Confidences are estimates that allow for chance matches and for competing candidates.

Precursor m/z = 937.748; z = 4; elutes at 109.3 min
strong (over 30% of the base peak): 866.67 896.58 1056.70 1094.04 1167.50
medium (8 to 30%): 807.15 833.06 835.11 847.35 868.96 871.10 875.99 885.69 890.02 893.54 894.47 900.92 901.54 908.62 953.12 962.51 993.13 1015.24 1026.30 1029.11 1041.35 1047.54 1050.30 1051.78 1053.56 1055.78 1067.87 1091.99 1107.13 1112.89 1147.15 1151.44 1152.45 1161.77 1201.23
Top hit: unidentified
Neutral mass: 3746.963 Da

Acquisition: organism=Schizosaccharomyces pombe OY26. Sample conditions: strain: oy26; material: whole cell lysate; extract: in-gel digest with AspN. Protein digestion was performed with Asp-N. Which instrument and fragmentation? LTQ Orbitrap Elite and CID. Expect fragment mass errors of up to 0.5 m/z.